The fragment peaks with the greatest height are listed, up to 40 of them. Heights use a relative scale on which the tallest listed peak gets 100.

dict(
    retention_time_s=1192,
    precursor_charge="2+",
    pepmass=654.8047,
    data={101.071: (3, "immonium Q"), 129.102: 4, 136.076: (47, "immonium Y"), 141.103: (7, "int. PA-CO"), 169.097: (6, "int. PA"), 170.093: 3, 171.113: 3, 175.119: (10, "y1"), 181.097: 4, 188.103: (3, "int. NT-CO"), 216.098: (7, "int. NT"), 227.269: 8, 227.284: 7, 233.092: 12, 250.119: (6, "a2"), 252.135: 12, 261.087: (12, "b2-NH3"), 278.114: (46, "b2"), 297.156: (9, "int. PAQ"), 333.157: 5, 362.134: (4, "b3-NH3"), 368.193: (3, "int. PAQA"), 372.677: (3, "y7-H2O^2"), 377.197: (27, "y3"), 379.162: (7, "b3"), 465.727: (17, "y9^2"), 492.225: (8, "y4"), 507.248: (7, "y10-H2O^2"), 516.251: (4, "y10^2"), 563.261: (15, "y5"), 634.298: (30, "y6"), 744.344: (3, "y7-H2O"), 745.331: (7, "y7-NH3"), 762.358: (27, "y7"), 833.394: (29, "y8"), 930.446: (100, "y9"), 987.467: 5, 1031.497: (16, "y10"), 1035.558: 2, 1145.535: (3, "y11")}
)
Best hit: YNTPAQAADAMR (confidence 99%)
Modifications: none
Chemical formula: C54H85N17O19S
Precursor mass error: +1.5 ppm
Intensity explained: 88%
Bonds covered: 10 of 11
Measured neutral mass: 1307.595 Da

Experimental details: Proteolysis: trypsin. The fragments were produced by HCD.